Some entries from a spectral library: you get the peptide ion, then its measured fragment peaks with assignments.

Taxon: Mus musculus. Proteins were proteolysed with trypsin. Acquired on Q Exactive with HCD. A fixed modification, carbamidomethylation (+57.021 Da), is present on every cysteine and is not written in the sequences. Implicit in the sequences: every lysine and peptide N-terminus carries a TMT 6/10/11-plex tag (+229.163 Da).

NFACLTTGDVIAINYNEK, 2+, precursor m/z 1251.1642
100.10|12
120.08|12 <immonium F>
136.08|12 <immonium Y>
173.15|44
175.16|32
176.16|58
183.15|43
186.15|58
188.16|84
211.14|19
229.17|17
229.19|19
230.17|999 <whole tag>
248.18|14
273.21|25
274.10|14 <internal TGD>
301.24|14
313.24|14
316.22|62 <a1>
344.21|222 <b1>
365.24|193
376.28|234 <y1>
393.23|293
463.29|118 <a2>
487.31|25 <y2-H2O>
490.29|32
491.28|168 <b2>
505.32|93 <y2>
510.26|14
534.33|30 <a3>
562.32|131 <b3>
575.38|26
588.36|107
603.37|29
619.36|70 <y3>
631.34|47
652.35|19
694.36|75 <a4>
703.38|51
722.35|130 <b4>
732.41|28
744.42|15
767.38|15
782.42|40 <y4>
807.44|29 <a5>
818.41|18 <b5-NH3>
835.43|57 <b5>
879.45|18 <y5-NH3>
892.46|13
896.47|75 <y5>
918.47|15 <b6-H2O>
936.48|31 <b6>
971.54|18
1009.56|26 <y6>
1080.59|35 <y7>
1168.60|14
1169.10|23
1209.58|45 <b9>
1210.58|45 <b9 iso1>
1224.58|20
1292.74|12 <y9>
1293.74|16 <y9 iso1>
1308.65|21 <b10>
1421.72|18 <b11>
Probability: 99%

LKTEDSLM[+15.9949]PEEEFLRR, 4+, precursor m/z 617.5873
102.06|191 <immonium E>
110.07|133
112.09|189 <immonium R-NH3>
116.07|79
120.08|148 <immonium F>
136.08|87
157.11|92 <y1-H2O>
158.09|88 <y1-NH3>
173.15|69
175.12|733 <y1>
188.16|99
199.11|88
227.10|130
230.17|999 <whole tag>
241.08|65
255.15|78
273.21|99
296.19|228 <y4^2+>
301.21|81
315.26|80 <a1>
343.25|78 <b1>
350.76|84 <b2^2+>
360.71|210 <y5^2+>
376.28|700
414.29|77
425.23|215 <y6^2+>
427.28|65 <y3-NH3>
442.25|72
459.28|107
465.81|138 <b4^2+>
485.26|155
489.36|394
492.25|124
494.59|266
523.32|790 <b5^2+>
537.27|110
538.28|186 <y8^2+>
552.84|74
553.34|97
557.83|139 <b6-H2O^2+>
566.83|696 <b6^2+>
575.30|219
579.80|91
601.59|561 <precursor-CH4SO^4+>
601.84|714 <precursor-CH4SO^4+ iso1>
609.38|289
613.83|81
614.08|85
623.38|332 <b7^2+>
661.33|107
664.89|296
679.86|200
680.36|231
741.39|97
747.44|93
749.41|110
771.74|127
772.41|194
876.49|75
888.50|74
901.45|71
926.97|80
991.49|75
1059.53|76
Probability: 99%